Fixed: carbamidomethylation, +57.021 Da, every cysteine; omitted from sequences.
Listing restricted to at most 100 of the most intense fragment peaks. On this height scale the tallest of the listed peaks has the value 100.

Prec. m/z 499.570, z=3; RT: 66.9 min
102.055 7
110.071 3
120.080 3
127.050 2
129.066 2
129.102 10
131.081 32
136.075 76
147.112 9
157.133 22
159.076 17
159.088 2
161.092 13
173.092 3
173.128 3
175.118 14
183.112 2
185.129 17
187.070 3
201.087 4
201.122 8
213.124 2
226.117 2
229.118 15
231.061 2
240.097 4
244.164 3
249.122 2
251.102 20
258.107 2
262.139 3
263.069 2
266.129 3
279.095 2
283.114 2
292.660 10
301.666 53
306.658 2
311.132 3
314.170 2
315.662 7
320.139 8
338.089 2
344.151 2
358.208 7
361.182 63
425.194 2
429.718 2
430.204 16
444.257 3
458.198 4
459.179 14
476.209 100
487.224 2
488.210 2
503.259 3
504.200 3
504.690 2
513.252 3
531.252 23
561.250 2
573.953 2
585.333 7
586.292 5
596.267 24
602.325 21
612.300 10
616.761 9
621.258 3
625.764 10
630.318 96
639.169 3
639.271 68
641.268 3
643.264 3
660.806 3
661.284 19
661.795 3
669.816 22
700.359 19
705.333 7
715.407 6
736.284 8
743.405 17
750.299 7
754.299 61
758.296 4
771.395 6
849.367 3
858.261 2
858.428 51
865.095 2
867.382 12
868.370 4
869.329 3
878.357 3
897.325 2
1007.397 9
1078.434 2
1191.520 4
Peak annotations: 175.12 -> y1 | 361.18 -> y3 | 476.21 -> y4 | 639.27 -> y5 | 320.14 -> y5++ | 754.30 -> y6 | 867.38 -> y7 | 612.30 -> y10++ | 669.82 -> y11++ | 705.33 -> y12++ | 159.08 -> b2 | 430.20 -> b4 | 531.25 -> b5 | 266.13 -> b5++ | 630.32 -> b6 | 315.66 -> b6++ | 743.41 -> b7 | 858.43 -> b8 | 429.72 -> b8++ | 661.80 -> b12++ | 458.20 -> y4-H2O | 459.18 -> y4-NH3 | 621.26 -> y5-H2O | 311.13 -> y5-H2O++ | 736.28 -> y6-H2O | 849.37 -> y7-H2O | 425.19 -> y7-H2O++ | 660.81 -> y11-H2O++ | 306.66 -> b6-H2O++ | 131.08 -> a2 | 503.26 -> a5 | 602.33 -> a6 | 715.41 -> a7 | 173.13 -> TV-CO internal | 183.11 -> TV-H2O internal | 187.07 -> AD internal | 201.12 -> TV internal | 229.12 -> ID internal | 251.10 -> DY-CO internal | 279.10 -> DY internal | 102.06 -> E immonium | 136.08 -> Y immonium
Best match: SADRTVIDYN(deam)GER, probability 0.99
Modifications: deamidation on N10
Formula: C61H97N19O25
Protein match: Protein disulfide-isomerase (P4HB, P07237)
Taxon: Homo sapiens
Observed mass: 1495.688 Da
Order taken from the database: G11-E12

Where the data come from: The origin of the sample is Homo sapiens. Sample details: material: colorectal tissue, microdissected cells (FFPE); clinical group: normal mucosa. How were the ions fragmented? By HCD.